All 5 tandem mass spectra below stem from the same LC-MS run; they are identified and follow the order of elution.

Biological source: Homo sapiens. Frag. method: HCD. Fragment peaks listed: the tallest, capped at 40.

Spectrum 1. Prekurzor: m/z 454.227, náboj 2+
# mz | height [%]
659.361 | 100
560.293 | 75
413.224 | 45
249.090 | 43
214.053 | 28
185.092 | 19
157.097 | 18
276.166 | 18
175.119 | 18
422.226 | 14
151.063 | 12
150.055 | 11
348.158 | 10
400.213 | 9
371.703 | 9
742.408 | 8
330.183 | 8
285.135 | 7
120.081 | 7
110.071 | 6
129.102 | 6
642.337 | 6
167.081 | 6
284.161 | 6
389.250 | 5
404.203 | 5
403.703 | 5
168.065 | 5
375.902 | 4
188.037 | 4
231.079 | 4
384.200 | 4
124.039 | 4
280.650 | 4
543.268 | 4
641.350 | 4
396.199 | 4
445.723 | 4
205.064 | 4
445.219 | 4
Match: TM[Oxidation]VFHTR (0.99)
Mods: oxidation on M2
Matched intensity: 78%
Marked peaks: imm. H (110.071) | imm. F (120.081) | y1+ (175.119) | b2-CH4SO+ (185.092) | b2-H2O+ (231.079) | b2+ (249.090) | y2+ (276.166) | y4++ (280.650) | b3-CH4SO+ (284.161) | FH internal (285.135) | y5++ (330.183) | b3+ (348.158) | y6-CH4SO++ (371.703) | VFH internal (384.200) | y3-NH3+ (396.199) | y6++ (403.703) | y6++ isotope (404.203) | y3+ (413.224) | precursor-CH4SO++ (422.226) | precursor-H2O++ (445.219) | precursor-H2O++ isotope (445.723) | y4-NH3+ (543.268) | y4+ (560.293) | y5-H2O+ (641.350) | y5-NH3+ (642.337) | y5+ (659.361)

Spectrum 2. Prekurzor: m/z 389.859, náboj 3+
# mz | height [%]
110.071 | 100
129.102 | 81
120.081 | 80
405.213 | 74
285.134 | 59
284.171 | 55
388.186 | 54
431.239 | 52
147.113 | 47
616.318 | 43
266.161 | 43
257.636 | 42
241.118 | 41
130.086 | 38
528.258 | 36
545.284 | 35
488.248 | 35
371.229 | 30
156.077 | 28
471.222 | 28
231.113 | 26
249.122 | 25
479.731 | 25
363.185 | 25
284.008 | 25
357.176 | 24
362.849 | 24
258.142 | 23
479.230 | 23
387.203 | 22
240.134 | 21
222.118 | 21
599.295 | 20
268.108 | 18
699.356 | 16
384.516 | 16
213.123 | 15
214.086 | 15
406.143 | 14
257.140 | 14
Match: KEFM[Oxidation]ANFHK (0.99)
Mods: oxidation on M4
Matched intensity: 70%
Marked peaks: imm. H (110.071) | imm. F (120.081) | y1-H2O+ (129.102) | y1-NH3+ (130.086) | y1+ (147.113) | b2-H2O+ (240.134) | b2-NH3+ (241.118) | FH-CO internal (257.140) | b2+ (258.142) | y2-H2O+ (266.161) | y2+ (284.171) | FH internal (285.134) | b3-H2O+ (387.203) | b3-NH3+ (388.186) | b3+ (405.213) | y3+ (431.239) | b4-CH4SO+ (488.248) | y4-NH3+ (528.258) | y4+ (545.284) | y5-NH3+ (599.295) | y5+ (616.318) | y6-CH4SO+ (699.356)

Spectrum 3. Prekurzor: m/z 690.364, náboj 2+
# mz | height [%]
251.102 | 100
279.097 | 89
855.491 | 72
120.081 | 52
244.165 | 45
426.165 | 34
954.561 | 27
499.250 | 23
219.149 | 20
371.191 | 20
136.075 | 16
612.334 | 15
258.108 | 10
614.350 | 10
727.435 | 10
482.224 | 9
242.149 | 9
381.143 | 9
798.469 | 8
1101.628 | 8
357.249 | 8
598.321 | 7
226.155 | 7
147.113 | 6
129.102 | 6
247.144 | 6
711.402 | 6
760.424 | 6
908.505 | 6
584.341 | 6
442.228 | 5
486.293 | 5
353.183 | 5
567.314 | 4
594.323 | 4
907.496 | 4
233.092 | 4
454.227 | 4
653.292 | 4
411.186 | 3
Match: N[Deamidated]YFVGAIQEIPK (0.99)
Mods: deamidation on N1
Matched intensity: 84%
Marked peaks: imm. F (120.081) | y1-H2O+ (129.102) | imm. Y (136.075) | y1+ (147.113) | FV-CO internal (219.149) | y2-H2O+ (226.155) | IQ internal (242.149) | y2+ (244.165) | FV internal (247.144) | a2+ (251.102) | QE internal (258.108) | b2+ (279.097) | IQE-H2O internal (353.183) | y3+ (357.249) | IQE internal (371.191) | b3+ (426.165) | AIQE internal (442.228) | y4+ (486.293) | y5+ (614.350) | b6+ (653.292) | y6+ (727.435) | y7+ (798.469) | y8+ (855.491) | y9+ (954.561) | y10+ (1101.628)

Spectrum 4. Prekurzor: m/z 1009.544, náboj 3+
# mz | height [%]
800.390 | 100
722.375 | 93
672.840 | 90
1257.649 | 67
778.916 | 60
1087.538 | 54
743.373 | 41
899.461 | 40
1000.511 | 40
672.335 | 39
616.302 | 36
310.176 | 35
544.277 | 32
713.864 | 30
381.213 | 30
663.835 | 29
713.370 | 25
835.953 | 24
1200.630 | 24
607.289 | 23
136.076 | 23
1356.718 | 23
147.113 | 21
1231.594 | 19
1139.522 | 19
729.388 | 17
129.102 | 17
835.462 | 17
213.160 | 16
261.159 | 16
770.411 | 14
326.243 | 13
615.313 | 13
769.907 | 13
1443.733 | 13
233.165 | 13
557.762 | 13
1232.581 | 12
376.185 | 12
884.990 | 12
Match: ASSGASGGKIDNSVLVLIVGLSTVGAGAYAYK with an M+1 precursor (0.90)
Mods: none
Matched intensity: 91%
Marked peaks: y1-H2O+ (129.102) | imm. Y (136.076) | y1+ (147.113) | VL internal (213.160) | y2+ (310.176) | LVL internal (326.243) | y3+ (381.213) | y4+ (544.277) | b13-H2O++ (557.762) | b14-H2O++ (607.289) | y5+ (615.313) | b14++ (616.302) | b15-H2O++ (663.835) | y6+ (672.335) | b15++ (672.840) | b16-H2O++ (713.370) | b16-NH3++ (713.864) | b16++ (722.375) | y7+ (743.373) | b17-H2O++ (769.907) | b17-NH3++ (770.411) | b17++ (778.916) | y8+ (800.390) | b18++ (835.462) | b19++ (884.990) | y9+ (899.461) | y10+ (1000.511) | y11+ (1087.538) | y12+ (1200.630) | b14+ (1231.594) | y13+ (1257.649) | y14+ (1356.718) | b16+ (1443.733)

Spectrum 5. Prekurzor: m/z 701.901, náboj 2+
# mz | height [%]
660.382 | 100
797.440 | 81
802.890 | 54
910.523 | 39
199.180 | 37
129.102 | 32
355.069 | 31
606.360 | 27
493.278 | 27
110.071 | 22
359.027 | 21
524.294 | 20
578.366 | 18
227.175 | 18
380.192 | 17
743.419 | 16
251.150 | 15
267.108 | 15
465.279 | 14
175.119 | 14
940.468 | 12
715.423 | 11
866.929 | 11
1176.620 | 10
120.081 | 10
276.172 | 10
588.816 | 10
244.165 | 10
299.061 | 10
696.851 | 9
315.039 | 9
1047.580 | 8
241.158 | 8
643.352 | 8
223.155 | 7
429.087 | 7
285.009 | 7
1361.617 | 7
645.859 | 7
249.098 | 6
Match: LLEHLHPFLQR (0.99)
Mods: none
Matched intensity: 69%
Marked peaks: imm. H (110.071) | imm. F (120.081) | y1+ (175.119) | a2+ (199.180) | HL-CO internal (223.155) | b2+ (227.175) | EH-H2O internal (249.098) | HL internal (251.150) | EH internal (267.108) | LEH internal (380.192) | a4+ (465.279) | b4+ (493.278) | y8++ (524.294) | a5+ (578.366) | y9++ (588.816) | b5+ (606.360) | y5-NH3+ (643.352) | y5+ (660.382) | a6+ (715.423) | b6+ (743.419) | y6+ (797.440) | y7+ (910.523) | y8+ (1047.580) | y9+ (1176.620)